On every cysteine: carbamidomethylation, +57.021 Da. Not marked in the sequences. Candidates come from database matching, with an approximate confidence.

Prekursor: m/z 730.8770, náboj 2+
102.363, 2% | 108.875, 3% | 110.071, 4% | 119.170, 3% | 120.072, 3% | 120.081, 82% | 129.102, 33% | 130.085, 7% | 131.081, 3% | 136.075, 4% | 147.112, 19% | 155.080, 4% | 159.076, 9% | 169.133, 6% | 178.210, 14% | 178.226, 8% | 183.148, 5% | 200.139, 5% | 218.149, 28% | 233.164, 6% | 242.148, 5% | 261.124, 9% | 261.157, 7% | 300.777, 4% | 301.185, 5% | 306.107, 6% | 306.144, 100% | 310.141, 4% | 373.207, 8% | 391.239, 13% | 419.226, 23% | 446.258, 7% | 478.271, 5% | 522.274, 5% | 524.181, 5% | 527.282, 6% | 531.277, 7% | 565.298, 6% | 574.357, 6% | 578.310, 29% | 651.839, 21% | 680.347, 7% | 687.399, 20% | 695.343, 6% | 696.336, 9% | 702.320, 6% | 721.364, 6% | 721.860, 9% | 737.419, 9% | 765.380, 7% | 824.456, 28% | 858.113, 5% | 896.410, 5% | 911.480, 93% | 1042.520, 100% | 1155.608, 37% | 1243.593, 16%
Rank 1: TGFLMSSYKVEAK
Reliability: 0.99
Calculated mass: 1459.7381 Da
Precursor error: +0.9 ppm
Share of listed intensity explained: 80%
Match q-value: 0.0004
Observed mass: 1459.739 Da
Peptide ends: one end was not made by the enzyme
Order not shown by the fragments: V10-E11
Fragment matches:
  120.08 Imm-F
  129.10 y1-H2O
  130.09 y1-NH3
  131.08 a2
  136.08 Imm-Y
  147.11 y1
  159.08 b2
  200.14 y2-H2O
  218.15 y2
  233.16 int. FL-CO
  261.16 int. FL
  306.11 int. MSS
  306.14 b3
  391.24 a4
  419.23 b4
  446.26 y4
  478.27 int. SYKV
  574.36 y5
  578.31 y10++
  651.84 y11++
  680.35 y12++
  721.86 parent-H2O++
  737.42 y6
  824.46 y7
  911.48 y8
  1042.52 y9
  1155.61 y10
  1243.59 b11

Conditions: Recorded for this sample: run type: standard; material: synthetic tryptic peptide pool. Setup: Orbitrap Fusion ETD, HCD. Origin: chemical peptide synthesis.